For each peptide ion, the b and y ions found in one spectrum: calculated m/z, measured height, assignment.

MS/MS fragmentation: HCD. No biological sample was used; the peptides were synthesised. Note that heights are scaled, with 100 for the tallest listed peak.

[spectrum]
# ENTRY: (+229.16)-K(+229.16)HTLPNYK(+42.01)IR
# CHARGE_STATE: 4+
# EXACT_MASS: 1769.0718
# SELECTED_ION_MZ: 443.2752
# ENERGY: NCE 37
M/Z  rel_int  Ion
175.12  18  y1
242.17  8  b2+++
275.85  8  b3+++
288.20  20  y2
294.22  8  b1++
311.19  2  y4++
313.54  1  b4+++
362.75  55  b2++
413.27  100  b3++
416.74  12  y6++
458.31  27  y3
469.81  53  b4++
518.34  1  b5++
575.36  12  b6++
587.43  4  b1
621.37  29  y4
656.89  4  b7++
724.49  1  b2
735.41  29  y5
832.47  19  y6

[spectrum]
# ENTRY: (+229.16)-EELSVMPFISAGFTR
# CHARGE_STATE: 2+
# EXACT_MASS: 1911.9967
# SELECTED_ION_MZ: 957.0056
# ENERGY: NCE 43
M/Z  rel_int  Ion
175.12  39  y1
276.17  8  y2
359.21  60  b1
423.24  4  y3
480.26  11  y4
488.26  100  b2
498.27  3  y9++
551.29  11  y5
601.34  46  b3
638.33  14  y6
688.37  88  b4
751.41  7  y7
787.44  59  b5
898.48  3  y8
918.48  50  b6
995.53  32  y9
1015.53  2  b7
1126.57  15  y10
1162.60  7  b8
1225.64  8  y11
1312.67  15  y12
1425.76  9  y13
1554.80  5  y14
1738.89  3  b14

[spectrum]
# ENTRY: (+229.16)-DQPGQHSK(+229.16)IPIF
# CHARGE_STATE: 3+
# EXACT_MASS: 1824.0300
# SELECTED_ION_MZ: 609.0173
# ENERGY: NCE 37
M/Z  rel_int  Ion
166.09  2  y1
279.17  9  y2
345.20  53  b1
376.22  44  y3
446.73  51  b6++
473.26  100  b2
489.31  14  y4
490.24  65  b7++
535.83  14  y7++
570.31  5  b3
627.33  51  b4
668.87  91  b8++
676.90  5  y10++
725.41  49  b9++
755.39  95  b5
846.57  12  y5
892.45  2  b6
933.60  23  y6
979.48  2  b7
1070.66  5  y7

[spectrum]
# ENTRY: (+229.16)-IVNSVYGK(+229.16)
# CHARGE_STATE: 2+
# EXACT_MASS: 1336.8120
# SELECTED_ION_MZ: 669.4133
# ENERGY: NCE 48
M/Z  rel_int  Ion
343.25  100  b1
376.28  26  y1
433.30  35  y2
442.32  28  b2
556.37  34  b3
596.36  22  y3
643.40  23  b4
695.43  4  y4
742.47  4  b5
782.46  4  y5
896.50  3  y6

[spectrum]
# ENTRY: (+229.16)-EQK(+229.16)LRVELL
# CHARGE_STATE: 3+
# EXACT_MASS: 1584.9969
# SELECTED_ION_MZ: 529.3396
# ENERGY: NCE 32
M/Z  rel_int  Ion
132.10  67  y1
245.19  53  y2
359.21  40  b1
422.77  60  b3++
479.31  43  b4++
614.40  73  y8++
671.42  100  b7++
727.96  40  b8++

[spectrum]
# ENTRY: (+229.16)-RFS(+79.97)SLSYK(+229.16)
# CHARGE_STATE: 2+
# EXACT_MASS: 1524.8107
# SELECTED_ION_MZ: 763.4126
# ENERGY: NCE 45
M/Z  rel_int  Ion
370.23  3  y4++
376.28  92  y1
386.27  100  b1
533.34  13  b2
539.34  38  y2
626.37  47  y3
739.46  16  y4
826.49  16  y5

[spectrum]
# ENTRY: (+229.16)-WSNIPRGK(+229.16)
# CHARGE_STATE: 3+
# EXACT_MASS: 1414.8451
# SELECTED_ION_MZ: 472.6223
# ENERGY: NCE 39
M/Z  rel_int  Ion
295.20  1  y3++
343.73  15  y4++
376.28  31  y1
400.27  7  y5++
416.25  22  b1
433.30  55  y2
457.29  7  y6++
492.28  10  b6++
500.81  26  y7++
503.28  28  b2
617.32  100  b3
686.45  6  y4
730.41  18  b4
1000.61  3  y7

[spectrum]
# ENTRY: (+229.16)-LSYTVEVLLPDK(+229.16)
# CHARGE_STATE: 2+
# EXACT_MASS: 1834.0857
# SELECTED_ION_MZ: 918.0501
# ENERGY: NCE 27
M/Z  rel_int  Ion
343.25  16  b1
376.28  53  y1
430.29  8  b2
588.36  100  y3
593.35  14  b3
694.40  10  b4
701.44  30  y4
793.47  16  b5
814.52  20  y5
913.59  16  y6
922.51  30  b6
1021.58  31  b7
1042.63  15  y7
1134.66  44  b8
1141.70  5  y8
1242.75  8  y9
1247.74  48  b9
1459.82  15  b11
1492.85  10  y11

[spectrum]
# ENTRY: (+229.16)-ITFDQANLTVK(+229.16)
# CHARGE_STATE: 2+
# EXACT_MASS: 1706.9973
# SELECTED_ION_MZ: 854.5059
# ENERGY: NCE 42
M/Z  rel_int  Ion
343.25  95  b1
376.28  100  y1
444.30  49  b2
475.34  33  y2
576.39  28  y3
591.37  14  b3
689.48  11  y4
706.40  70  b4
803.52  8  y5
834.46  22  b5
874.56  5  y6
905.49  14  b6
1002.61  5  y7
1019.54  17  b7
1117.64  2  y8
1132.62  5  b8
1233.67  2  b9
1264.71  1  y9
1365.76  2  y10

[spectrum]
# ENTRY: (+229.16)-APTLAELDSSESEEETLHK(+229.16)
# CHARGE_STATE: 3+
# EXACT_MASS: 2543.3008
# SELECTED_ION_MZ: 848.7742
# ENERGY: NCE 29
M/Z  rel_int  Ion
257.17  24  y2++
301.21  41  b1
313.71  8  y3++
364.24  12  y4++
376.28  100  y1
428.76  8  y5++
499.31  7  b3
513.33  75  y2
601.32  15  y8++
612.39  28  b4
626.42  19  y3
665.84  7  y9++
683.43  26  b5
727.47  21  y4
752.87  12  y11++
812.47  65  b6
856.51  17  y5
925.56  21  b7
985.55  18  y6
1040.58  30  b8
1114.59  16  y7
1122.56  12  y18++
1127.61  15  b9
1201.63  18  y8
1214.65  7  b10
1343.69  17  b11

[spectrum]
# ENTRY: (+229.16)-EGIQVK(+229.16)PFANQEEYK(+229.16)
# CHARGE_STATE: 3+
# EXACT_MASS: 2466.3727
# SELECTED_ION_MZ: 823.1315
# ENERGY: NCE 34
M/Z  rel_int  Ion
359.21  23  b1
376.28  34  y1
416.23  16  b2
529.32  24  b3
539.34  34  y2
557.36  100  b6++
605.88  5  b7++
657.38  35  b4
668.38  28  y3
677.85  6  y9++
679.42  30  b8++
714.93  21  b9++
756.45  26  b5
771.96  24  b10++
797.42  17  y4
835.99  13  b11++
856.47  19  y10++
900.51  15  b12++
906.01  5  y11++
925.48  8  y5
965.03  16  b13++
970.04  12  y12++
1039.53  11  y6
1046.56  6  b14++
1055.09  8  y14++
1110.56  11  y7
1113.70  8  b6
1354.68  20  y9